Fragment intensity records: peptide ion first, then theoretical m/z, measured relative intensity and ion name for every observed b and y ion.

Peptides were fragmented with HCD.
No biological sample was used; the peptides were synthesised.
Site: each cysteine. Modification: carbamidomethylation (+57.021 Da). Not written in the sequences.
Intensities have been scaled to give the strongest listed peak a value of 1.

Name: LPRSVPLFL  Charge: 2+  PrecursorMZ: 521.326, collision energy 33
928.561,0.020 y8
910.551,0.200 b8
763.482,1.000 b7
650.398,0.080 b6
553.346,0.260 b5
489.307,0.030 y4
455.779,0.030 b8^2+
454.277,0.030 b4
382.245,0.040 b7^2+
367.245,0.020 b3
325.703,0.230 b6^2+
279.170,0.370 y2
277.176,0.010 b5^2+
211.144,0.100 b2
132.102,0.140 y1

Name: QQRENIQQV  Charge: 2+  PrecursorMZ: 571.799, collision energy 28
1025.512,0.050 b8
1014.533,0.020 y8
897.454,1.000 b7
886.474,0.070 y7
769.395,0.610 b6
656.311,0.190 b5
542.268,0.030 b4
513.260,0.250 b8^2+
487.287,0.010 y4
449.230,0.280 b7^2+
413.226,0.030 b3
385.201,0.090 b6^2+
374.203,0.080 y3
328.659,0.050 b5^2+
257.124,0.120 b2
246.145,0.330 y2
118.086,0.040 y1

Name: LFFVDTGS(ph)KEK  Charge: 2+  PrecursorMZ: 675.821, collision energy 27
1090.482,0.530 y9
943.413,0.390 y8
844.345,0.480 y7
729.318,0.220 y6
628.270,0.080 y5
622.324,0.060 b5
619.279,0.230 y10^2+
545.744,0.460 y9^2+
507.297,0.120 b4
408.228,0.490 b3
404.250,0.050 y3
276.155,0.070 y2
261.160,1.000 b2
147.113,0.170 y1

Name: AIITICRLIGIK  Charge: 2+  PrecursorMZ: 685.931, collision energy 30
1224.750,0.370 b11
1186.734,0.510 y10
1111.666,0.390 b10
1073.650,1.000 y9
1054.644,0.440 b9
972.602,0.410 y8
941.560,0.140 b8
859.518,0.360 y7
650.413,0.090 y11^2+
593.871,0.920 y10^2+
556.336,0.120 b10^2+
537.329,0.460 y9^2+
430.302,0.130 y4
399.260,0.140 b4
317.218,0.570 y3
298.213,0.150 b3
260.197,0.110 y2
185.128,0.550 b2
147.113,0.720 y1

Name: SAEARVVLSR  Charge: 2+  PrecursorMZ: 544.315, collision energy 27
913.510,0.170 b9
826.478,0.090 b8
713.394,0.060 b7
614.326,0.030 b6
573.372,0.110 y5
515.257,0.050 b5
474.303,0.070 y4
457.259,0.030 b9^2+
400.759,1.000 y7^2+
375.235,0.050 y3
288.119,0.050 b3
262.151,0.040 y2
175.119,0.190 y1
159.076,0.080 b2

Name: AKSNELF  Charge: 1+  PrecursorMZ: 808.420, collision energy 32
737.383,0.220 y6
643.341,1.000 b6
530.257,0.770 b5
401.214,0.210 b4
287.171,0.200 b3
279.170,0.250 y2
200.139,0.490 b2
166.086,0.090 y1

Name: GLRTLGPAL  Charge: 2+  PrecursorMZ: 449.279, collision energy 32
766.457,0.410 b8
727.446,0.040 y7
695.420,0.020 b7
598.367,1.000 b6
541.346,0.130 b5
428.262,0.050 b4
383.732,0.040 b8^2+
357.213,0.030 y4
348.214,0.150 b7^2+
327.214,0.040 b3
300.192,0.090 y3
299.687,0.020 b6^2+
203.139,0.020 y2
171.113,0.010 b2
132.102,0.250 y1

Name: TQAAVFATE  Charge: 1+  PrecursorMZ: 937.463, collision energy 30
618.325,0.110 b6
471.256,0.350 b5
467.214,0.060 y4
372.188,1.000 b4
301.151,0.870 b3
249.108,0.260 y2
230.114,0.560 b2

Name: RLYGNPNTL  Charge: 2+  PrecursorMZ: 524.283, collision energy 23
916.464,0.150 b8
815.416,0.450 b7
604.320,0.830 b5
490.277,0.030 b4
458.735,1.000 b8^2+
444.245,0.210 y4
433.256,0.050 b3
408.212,0.130 b7^2+
351.190,0.030 b6^2+
270.192,0.030 b2
233.150,0.240 y2
132.102,0.060 y1

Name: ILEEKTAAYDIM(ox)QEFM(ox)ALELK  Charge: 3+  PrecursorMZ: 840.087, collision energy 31
1394.687,0.110 b12
1271.601,0.250 y10
1247.652,0.260 b11
1134.568,1.000 b10
1124.566,0.540 y9
1019.541,0.220 b9
996.507,0.580 y8
867.464,0.760 y7
856.477,0.380 b8
826.398,0.050 b14^2+
785.440,0.230 b7
720.396,0.270 y6
714.403,0.160 b6
636.304,0.250 y10^2+
624.330,0.040 b11^2+
613.356,0.140 b5
573.361,0.400 y5
567.787,0.280 b10^2+
502.324,0.280 y4
485.261,0.130 b4
389.239,0.370 y3
356.218,0.190 b3
260.197,0.760 y2
227.175,0.650 b2
147.113,0.350 y1

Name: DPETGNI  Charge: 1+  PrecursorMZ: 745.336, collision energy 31
630.309,0.100 y6
614.242,0.230 b6
500.199,0.420 b5
443.177,0.590 b4
404.214,0.160 y4
342.130,1.000 b3
303.166,0.070 y3
246.145,0.130 y2
213.087,0.560 b2